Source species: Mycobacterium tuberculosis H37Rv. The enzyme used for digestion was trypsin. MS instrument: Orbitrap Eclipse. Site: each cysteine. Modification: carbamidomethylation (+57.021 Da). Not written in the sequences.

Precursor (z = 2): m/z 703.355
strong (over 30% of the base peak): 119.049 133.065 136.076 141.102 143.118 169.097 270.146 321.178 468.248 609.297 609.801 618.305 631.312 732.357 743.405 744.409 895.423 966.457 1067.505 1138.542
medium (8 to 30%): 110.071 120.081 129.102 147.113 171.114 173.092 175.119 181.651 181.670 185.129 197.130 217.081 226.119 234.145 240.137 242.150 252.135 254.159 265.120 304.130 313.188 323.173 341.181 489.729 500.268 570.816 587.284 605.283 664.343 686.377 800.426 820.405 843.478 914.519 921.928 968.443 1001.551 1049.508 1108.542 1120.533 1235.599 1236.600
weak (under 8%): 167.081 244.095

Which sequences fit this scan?
VAPATAYTYFSSK, probability 0.99

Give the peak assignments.
120.08 [imm(F)] | 129.10 [y1-H2O] | 136.08 [imm(Y)] | 141.10 [internal AP-CO] | 143.12 [a2] | 147.11 [y1] | 169.10 [internal AP] | 171.11 [b2] | 173.09 [internal AT] | 234.15 [y2] | 240.14 [internal APA] | 252.14 [internal PAT-H2O] | 265.12 [internal YT] | 270.15 [internal PAT] | 321.18 [y3] | 341.18 [internal APAT] | 468.25 [y4] | 609.30 [y11-H2O^2] | 609.80 [y11-H2O^2+i] | 618.31 [y11^2] | 631.31 [y5] | 732.36 [y6] | 895.42 [y7] | 966.46 [y8] | 1049.51 [y9-H2O] | 1067.51 [y9] | 1120.53 [y10-H2O] | 1138.54 [y10] | 1235.60 [y11] | 1236.60 [y11+i]

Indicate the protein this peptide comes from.
Uncharacterized HTH-type transcriptional regulator Rv0767c (Rv0767c, P9WMD7), residues 62 to 74.